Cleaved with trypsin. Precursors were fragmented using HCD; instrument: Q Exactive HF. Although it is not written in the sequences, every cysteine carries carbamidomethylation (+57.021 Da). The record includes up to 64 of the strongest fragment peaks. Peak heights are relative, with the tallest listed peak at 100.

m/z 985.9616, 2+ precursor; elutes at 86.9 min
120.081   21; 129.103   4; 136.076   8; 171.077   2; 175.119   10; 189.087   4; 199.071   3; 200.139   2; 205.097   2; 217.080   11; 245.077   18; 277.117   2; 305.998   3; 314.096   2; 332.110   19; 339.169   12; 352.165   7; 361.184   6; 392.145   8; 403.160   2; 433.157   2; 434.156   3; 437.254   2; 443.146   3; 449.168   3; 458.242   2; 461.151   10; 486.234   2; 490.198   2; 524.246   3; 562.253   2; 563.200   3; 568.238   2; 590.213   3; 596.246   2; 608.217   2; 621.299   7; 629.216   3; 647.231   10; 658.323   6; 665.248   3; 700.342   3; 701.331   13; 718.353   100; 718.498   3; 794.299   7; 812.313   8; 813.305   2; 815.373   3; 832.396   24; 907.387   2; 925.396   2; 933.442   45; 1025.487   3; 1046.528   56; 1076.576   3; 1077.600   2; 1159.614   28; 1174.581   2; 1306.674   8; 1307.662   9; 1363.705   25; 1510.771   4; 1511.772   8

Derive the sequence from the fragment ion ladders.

A neutral mass of 1969.909 Da follows from the precursor at m/z 985.9616 with charge 2+.

y ions: C-terminus first, starting mass water plus a proton (19.018):
y1 175.119: +156.101 = R
y? 361.184: +186.065 = a gap consistent with W, or A + D, or E + G
y? 524.246: +163.062 = Y
y? 621.299: +97.053 = P
y? 718.353: +97.054 = P
y? 832.396: +114.043 = N
y? 933.442: +101.046 = T
y? 1046.528: +113.086 = L/I
y? 1159.614: +113.086 = L/I
y? 1306.674: +147.060 = F
y? 1363.705: +57.031 = G
y? 1510.771: +147.066 = F
From the end of the y ladder to the whole peptide (MH+): 460.14 = a gap, left open

In the b series, reading runs from the N-terminus and begins at a proton (1.007):
b2 217.080: +216.073 = a gap consistent with D + T, or E + S
b3 332.110: +115.030 = D
b4 461.151: +129.041 = E
b5 608.217: +147.066 = F
b6 665.248: +57.031 = G
b7 812.313: +147.065 = F
b8 925.396: +113.083 = L/I

Sequence with mass gaps: (216.073 Da)DEFGFLLTNPPY(186.065 Da)R. Any L could be I.

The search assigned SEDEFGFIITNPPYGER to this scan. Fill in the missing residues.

SE accounts for the 216.073 gap (calc. 216.075).
GE accounts for the 186.065 gap (calc. 186.064).
Its calculated mass is 1969.906 Da, and the precursor gives 1969.909.

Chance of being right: 0.99
Fragment ions:
120.081 imm(F)
136.076 imm(Y)
175.119 y1
189.087 a2
199.071 b2-18
205.097 internal FG
217.080 b2
245.077 internal ED
277.117 internal EF
314.096 b3-18
332.110 b3
352.165 internal FGF
361.184 y3
392.145 internal DEF
433.157 a4
443.146 b4-18
449.168 internal DEFG
461.151 b4
524.246 y4
590.213 b5-18
608.217 b5
621.299 y5
647.231 b6-18
665.248 b6
700.342 y6-18
701.331 y6-17
718.353 y6
794.299 b7-18
812.313 b7
815.373 y7-17
832.396 y7
907.387 b8-18
925.396 b8
933.442 y8
1046.528 y9
1159.614 y10
1306.674 y11
1363.705 y12
1510.771 y13